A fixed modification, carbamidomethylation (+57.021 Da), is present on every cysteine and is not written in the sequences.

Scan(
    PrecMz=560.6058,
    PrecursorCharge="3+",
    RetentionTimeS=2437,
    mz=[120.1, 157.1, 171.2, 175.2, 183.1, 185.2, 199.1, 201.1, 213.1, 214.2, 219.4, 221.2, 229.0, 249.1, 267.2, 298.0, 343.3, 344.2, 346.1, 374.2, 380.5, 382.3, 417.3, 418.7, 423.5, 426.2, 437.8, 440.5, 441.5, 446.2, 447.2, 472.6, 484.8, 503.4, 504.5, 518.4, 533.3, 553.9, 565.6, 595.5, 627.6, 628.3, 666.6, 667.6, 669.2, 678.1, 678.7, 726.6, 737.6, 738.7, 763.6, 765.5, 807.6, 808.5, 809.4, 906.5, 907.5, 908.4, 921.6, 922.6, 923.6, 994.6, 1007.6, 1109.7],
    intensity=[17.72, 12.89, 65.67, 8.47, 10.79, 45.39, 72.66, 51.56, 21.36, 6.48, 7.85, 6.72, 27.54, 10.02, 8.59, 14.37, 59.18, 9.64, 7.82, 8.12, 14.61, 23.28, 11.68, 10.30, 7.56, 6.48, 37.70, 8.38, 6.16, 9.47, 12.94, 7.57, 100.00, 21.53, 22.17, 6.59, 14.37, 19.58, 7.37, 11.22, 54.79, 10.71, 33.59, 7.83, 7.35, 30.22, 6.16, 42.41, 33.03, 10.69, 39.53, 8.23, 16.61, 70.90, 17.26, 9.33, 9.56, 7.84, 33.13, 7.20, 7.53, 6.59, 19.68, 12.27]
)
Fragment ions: 175.2: y1, 343.3: y3, 595.5: y5, 666.6: y6, 763.6: y7, 382.3: y7^2, 447.2: y8^2, 1007.6: y9, 504.5: y9^2, 553.9: y10^2, 627.6: y11^2, 418.7: y11^3, 678.1: y12^2, 726.6: y13^2, 484.8: y13^3, 120.1: immonium F, 667.6: y6 M+1
Peptide: VEPTFVDEPAHDPAR [0.99]
Modifications: none
Error: +0.3 ppm
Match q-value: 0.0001
Precursor neutral mass: 1678.796 Da
Stretches of unproven order: V1-E2, H11-D12, P13-A14

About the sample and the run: Source organism: Methylorubrum extorquens PA1. The sample: strain: PA1; material: bacterial cells. Protease used: trypsin. The mass spectrometer used was Orbitrap Fusion, with HCD as the fragmentation method. MS2 resolution: low (0.5 m/z tolerance).